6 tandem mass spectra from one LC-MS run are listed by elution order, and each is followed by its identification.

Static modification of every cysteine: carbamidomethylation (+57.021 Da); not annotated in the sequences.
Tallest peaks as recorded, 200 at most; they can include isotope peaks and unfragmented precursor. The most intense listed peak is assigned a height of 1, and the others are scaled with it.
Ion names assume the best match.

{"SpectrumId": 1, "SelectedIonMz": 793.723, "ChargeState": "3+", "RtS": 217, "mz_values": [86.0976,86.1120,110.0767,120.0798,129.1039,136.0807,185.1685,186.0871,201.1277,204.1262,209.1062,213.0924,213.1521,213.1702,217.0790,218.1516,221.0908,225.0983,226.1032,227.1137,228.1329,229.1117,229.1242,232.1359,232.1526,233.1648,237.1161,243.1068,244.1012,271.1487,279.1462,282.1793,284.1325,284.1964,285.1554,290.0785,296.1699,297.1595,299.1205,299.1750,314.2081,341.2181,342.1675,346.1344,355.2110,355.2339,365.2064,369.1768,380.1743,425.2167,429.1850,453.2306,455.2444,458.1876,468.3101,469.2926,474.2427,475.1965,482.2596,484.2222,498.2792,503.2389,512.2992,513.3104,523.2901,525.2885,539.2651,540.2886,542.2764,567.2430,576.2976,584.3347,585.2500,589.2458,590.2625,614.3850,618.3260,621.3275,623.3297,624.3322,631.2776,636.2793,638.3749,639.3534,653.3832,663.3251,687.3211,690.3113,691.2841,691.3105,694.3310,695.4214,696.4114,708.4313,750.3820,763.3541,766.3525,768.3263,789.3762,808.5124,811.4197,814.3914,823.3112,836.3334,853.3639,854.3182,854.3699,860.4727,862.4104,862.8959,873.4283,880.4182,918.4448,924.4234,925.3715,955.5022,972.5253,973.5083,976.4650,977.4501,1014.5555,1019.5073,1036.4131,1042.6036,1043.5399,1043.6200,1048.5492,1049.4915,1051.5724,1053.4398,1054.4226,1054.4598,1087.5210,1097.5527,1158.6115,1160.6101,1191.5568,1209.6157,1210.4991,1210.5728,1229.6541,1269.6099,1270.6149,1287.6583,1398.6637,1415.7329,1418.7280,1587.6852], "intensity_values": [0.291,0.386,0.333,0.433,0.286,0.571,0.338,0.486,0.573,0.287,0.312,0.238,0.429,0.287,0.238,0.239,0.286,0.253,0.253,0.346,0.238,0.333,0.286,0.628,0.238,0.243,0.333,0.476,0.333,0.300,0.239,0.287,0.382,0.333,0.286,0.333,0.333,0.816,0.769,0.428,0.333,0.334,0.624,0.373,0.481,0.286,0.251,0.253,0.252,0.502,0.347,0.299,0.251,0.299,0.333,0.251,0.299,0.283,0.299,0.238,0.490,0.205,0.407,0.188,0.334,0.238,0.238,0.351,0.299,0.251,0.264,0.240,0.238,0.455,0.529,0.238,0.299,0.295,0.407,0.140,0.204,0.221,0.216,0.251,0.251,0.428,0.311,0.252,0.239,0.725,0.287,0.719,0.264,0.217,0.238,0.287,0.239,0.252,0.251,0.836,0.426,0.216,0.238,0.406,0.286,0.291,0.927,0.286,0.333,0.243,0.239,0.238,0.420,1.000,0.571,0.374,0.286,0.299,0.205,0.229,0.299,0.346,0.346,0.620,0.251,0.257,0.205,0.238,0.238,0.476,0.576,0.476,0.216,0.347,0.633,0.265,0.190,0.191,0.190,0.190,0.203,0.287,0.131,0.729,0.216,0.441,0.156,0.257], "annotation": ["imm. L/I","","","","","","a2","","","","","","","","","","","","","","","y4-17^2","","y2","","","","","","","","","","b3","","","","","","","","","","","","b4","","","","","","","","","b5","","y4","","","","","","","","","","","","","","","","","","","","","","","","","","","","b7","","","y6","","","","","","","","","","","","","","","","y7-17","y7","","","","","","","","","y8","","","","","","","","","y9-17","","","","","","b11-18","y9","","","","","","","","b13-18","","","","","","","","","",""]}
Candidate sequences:
  LVAAINAVTSETGVEAYTDQNGR | 90%
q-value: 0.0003

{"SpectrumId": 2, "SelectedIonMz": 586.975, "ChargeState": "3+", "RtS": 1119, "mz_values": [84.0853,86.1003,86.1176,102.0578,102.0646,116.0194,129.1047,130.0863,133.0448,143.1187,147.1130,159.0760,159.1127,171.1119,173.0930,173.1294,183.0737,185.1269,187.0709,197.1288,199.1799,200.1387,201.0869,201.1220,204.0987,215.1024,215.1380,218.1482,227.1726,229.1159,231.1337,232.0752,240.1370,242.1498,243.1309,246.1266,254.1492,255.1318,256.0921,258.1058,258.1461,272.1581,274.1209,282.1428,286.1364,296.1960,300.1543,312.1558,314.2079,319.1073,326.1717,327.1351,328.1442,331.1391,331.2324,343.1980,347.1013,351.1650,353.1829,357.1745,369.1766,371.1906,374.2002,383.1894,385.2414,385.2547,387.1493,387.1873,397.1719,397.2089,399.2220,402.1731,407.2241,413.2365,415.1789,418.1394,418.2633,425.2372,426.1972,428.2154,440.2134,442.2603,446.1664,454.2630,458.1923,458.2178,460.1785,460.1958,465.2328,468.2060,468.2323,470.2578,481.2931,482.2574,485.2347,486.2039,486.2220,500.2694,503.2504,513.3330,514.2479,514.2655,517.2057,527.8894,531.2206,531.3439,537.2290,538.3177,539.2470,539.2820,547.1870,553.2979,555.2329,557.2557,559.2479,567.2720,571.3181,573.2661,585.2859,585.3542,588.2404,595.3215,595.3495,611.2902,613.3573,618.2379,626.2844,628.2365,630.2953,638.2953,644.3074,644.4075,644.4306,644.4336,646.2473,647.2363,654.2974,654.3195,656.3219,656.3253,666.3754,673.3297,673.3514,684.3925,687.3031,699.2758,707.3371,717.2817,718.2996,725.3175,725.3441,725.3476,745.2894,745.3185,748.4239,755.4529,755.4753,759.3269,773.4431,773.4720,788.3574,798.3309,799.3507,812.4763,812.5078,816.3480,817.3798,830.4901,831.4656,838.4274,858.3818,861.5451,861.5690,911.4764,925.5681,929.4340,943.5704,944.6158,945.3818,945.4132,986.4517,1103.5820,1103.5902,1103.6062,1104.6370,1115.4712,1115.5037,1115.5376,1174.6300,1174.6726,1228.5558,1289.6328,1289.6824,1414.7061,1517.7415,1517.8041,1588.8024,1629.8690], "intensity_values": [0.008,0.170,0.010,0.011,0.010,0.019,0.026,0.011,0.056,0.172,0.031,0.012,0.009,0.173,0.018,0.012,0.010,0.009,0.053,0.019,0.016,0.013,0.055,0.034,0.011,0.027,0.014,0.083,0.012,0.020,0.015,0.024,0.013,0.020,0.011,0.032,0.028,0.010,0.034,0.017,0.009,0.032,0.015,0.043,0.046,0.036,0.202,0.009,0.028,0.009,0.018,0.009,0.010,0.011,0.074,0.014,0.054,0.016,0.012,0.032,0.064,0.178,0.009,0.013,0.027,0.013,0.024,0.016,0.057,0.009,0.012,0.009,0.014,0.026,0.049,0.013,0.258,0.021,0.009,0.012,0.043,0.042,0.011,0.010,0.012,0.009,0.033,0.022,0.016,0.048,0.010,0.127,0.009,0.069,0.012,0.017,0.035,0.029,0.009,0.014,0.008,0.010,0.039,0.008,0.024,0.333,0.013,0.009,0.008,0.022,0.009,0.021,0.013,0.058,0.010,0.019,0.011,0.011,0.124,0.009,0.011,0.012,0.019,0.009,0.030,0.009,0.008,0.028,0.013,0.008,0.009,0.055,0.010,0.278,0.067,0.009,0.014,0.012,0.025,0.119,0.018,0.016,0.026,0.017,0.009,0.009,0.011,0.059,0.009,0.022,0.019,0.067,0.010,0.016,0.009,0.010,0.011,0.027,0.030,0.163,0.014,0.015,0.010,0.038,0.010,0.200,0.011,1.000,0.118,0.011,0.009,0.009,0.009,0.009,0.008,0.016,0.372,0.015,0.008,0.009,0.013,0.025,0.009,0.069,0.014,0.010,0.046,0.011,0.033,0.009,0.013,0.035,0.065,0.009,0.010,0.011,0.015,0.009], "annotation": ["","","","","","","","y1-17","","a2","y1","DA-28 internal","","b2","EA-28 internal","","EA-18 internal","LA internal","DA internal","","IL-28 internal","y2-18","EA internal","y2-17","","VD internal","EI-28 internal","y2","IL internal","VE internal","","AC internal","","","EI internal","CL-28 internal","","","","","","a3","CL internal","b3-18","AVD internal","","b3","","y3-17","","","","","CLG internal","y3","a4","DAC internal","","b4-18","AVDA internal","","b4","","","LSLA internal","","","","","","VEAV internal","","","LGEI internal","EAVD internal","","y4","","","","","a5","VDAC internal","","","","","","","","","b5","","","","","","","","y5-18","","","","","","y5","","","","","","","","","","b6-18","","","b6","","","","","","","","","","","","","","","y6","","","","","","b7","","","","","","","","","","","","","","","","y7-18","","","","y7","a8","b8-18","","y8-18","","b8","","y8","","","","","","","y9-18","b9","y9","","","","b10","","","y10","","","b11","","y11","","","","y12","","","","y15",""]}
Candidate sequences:
  AVEAVDACLGEILSLAK | 99%
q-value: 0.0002

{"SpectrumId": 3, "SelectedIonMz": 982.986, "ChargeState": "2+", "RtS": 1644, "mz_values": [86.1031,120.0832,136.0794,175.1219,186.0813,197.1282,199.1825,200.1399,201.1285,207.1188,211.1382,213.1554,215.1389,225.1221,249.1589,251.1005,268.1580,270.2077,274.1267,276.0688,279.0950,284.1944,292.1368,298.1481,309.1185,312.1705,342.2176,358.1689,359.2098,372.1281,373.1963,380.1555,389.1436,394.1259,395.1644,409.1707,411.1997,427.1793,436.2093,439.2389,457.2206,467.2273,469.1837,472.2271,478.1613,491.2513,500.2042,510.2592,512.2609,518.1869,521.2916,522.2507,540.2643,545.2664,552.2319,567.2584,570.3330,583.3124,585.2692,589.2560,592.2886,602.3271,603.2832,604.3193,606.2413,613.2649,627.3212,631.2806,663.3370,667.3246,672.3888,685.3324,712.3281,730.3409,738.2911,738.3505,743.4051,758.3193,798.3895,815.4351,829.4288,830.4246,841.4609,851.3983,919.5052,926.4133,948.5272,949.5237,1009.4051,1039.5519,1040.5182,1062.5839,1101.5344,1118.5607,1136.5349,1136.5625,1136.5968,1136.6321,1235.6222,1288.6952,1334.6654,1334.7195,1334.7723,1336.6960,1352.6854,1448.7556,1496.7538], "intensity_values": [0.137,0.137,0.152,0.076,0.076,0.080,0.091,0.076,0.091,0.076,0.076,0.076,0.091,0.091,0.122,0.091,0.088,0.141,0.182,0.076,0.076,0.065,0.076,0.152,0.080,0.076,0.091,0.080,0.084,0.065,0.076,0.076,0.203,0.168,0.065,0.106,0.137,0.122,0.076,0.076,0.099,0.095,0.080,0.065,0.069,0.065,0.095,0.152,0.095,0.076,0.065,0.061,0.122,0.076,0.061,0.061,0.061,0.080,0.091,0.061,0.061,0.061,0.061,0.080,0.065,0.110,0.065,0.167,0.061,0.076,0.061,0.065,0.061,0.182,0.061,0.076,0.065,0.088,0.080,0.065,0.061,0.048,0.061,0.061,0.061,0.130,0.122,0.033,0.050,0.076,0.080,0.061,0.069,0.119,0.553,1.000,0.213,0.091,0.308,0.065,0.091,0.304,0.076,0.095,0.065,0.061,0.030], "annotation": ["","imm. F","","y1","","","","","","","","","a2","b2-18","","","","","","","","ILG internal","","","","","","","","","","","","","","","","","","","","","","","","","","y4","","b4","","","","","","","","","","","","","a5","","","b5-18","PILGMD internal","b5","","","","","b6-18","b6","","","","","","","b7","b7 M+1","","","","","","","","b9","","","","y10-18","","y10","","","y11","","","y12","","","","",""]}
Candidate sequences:
  ELDCIVVPILGMDTSFR | 90%
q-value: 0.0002

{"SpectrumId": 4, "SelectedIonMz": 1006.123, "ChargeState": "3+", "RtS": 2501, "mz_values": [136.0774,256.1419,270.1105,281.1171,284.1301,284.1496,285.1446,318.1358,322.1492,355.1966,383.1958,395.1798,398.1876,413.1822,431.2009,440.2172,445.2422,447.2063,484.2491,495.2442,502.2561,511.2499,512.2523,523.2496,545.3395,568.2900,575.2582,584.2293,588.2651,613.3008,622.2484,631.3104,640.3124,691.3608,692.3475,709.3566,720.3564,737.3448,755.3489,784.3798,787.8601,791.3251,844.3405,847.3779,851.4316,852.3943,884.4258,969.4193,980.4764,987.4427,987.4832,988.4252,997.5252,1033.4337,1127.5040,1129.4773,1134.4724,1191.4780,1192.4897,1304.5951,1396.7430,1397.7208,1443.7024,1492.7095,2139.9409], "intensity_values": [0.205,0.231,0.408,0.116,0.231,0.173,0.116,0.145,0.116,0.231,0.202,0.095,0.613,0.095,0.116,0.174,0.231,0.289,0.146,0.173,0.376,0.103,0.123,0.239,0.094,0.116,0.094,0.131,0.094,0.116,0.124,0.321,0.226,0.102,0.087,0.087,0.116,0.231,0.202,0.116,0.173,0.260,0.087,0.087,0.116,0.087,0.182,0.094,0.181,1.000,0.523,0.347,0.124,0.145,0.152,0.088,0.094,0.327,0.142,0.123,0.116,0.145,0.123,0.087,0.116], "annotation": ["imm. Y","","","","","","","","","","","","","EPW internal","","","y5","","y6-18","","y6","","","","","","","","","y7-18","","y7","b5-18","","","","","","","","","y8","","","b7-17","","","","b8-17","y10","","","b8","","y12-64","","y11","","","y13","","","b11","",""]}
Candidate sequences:
  LFPWNPIEPWYPGDLGM(+15.99)PVCEGPGGSK | 90%
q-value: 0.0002

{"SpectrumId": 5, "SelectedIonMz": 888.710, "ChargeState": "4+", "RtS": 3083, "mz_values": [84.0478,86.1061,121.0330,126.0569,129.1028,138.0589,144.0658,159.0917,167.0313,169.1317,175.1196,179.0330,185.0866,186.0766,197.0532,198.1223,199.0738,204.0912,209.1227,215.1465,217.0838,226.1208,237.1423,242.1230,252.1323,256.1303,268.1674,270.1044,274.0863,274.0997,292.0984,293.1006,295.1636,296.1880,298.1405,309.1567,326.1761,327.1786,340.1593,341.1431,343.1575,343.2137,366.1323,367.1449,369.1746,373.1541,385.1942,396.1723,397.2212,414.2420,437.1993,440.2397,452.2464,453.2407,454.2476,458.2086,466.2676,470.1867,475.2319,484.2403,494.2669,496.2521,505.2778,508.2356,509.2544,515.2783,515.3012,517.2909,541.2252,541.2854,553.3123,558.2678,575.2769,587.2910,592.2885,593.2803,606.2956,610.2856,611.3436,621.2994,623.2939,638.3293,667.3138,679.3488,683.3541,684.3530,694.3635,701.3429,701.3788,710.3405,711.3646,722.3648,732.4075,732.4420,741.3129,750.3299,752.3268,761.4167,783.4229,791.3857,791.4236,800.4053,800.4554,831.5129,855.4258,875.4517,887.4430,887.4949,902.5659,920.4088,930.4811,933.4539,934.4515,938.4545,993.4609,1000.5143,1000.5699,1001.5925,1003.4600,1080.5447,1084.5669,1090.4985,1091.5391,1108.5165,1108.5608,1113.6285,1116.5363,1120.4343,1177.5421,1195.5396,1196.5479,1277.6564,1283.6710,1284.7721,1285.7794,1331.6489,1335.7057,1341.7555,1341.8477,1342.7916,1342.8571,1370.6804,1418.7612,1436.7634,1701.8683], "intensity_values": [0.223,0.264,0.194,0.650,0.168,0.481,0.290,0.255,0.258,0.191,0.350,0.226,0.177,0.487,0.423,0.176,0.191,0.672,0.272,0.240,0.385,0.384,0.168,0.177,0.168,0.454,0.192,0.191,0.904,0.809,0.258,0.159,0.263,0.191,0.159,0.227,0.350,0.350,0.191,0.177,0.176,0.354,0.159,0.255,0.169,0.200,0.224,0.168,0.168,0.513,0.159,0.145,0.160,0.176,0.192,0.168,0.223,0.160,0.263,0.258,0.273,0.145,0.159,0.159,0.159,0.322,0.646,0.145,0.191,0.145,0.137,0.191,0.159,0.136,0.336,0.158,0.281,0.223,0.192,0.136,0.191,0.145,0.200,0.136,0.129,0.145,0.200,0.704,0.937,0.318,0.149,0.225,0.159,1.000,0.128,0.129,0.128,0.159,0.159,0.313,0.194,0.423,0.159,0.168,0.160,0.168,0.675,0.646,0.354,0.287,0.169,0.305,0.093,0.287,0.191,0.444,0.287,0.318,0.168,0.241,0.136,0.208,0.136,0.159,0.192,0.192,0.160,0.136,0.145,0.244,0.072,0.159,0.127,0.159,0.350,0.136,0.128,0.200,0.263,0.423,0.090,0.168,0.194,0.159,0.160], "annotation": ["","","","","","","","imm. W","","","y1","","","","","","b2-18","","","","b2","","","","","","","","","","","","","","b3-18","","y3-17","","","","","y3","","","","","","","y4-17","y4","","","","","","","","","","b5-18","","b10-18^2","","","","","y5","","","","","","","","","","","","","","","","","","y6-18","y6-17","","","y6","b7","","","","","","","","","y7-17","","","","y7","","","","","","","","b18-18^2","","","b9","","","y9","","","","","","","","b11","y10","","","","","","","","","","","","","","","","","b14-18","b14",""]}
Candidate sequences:
  ESVSVAHVEAVSKLPSKEELMGMLLSVWTAPAR | 90%
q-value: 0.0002

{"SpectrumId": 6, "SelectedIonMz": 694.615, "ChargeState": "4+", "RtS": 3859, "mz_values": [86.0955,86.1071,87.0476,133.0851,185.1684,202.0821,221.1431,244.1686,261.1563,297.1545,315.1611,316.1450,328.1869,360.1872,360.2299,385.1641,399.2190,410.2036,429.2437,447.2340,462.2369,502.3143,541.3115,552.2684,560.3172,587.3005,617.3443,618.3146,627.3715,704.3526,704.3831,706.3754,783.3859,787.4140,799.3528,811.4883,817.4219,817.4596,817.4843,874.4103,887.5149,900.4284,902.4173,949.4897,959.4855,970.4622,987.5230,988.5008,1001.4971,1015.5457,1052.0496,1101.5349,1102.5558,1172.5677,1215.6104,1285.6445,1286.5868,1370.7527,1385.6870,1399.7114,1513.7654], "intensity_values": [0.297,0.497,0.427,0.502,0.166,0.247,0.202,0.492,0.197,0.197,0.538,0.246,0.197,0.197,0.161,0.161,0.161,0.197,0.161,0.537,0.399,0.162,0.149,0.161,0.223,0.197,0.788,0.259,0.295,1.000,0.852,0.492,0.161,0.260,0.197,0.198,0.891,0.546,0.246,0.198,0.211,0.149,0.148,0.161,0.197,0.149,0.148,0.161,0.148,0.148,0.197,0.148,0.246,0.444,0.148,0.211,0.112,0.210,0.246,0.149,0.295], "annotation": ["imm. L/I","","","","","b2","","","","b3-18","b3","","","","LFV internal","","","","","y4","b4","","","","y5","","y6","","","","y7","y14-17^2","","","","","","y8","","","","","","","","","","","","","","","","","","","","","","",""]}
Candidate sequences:
  NSLFVLPYEQREALNALISGISNAR | 90%
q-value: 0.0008

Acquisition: The study profiles the whole proteomes of 7 Helicobacter pylori strains by LC-MS/MS. It searches the data against a non-redundant tryptic peptide database built from 52 sequenced H. pylori genomes, so that strains without a sequenced genome can also be analysed. Strains are clustered by proteome profile and compared with genome-based clustering, and phosphorylation sites are identified. The sample: organism: Helicobacter pylori. The peptides result from digestion with trypsin.